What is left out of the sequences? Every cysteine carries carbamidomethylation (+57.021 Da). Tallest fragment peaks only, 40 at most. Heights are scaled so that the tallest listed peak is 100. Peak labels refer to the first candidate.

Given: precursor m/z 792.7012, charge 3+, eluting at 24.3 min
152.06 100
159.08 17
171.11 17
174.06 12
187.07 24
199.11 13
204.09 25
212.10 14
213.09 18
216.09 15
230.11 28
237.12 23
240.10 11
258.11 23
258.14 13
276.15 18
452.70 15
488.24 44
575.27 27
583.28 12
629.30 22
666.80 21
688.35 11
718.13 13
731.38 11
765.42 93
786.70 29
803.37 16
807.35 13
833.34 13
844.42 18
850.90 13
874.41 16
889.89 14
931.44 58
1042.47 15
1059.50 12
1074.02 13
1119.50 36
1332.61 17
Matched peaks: 276.15 is y2 +EK | 488.24 is y4 +PD | 575.27 is y5 +S | 688.35 is y6 +L | 803.37 is y7 +D | 874.41 is y8 +A | 931.44 is y9 +G | 1059.50 is y10 +Q | 629.30 is y12++ +PT | 731.38 is b6 | 1119.50 is b10 | 258.14 is y2-H2O | 1042.47 is y10-NH3 | 786.70 is prec-H2O+++
Peptide call: LKETCVSGEDPTQGADLSPDEK [90%]
Modifications: only the fixed ones
Calculated mass: 2375.0798 Da
Error: +0.8 ppm
Explained intensity: 36%
Bonds covered: 10 of 21

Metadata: Proteins were proteolysed with trypsin. Spectra were acquired by HCD fragmentation.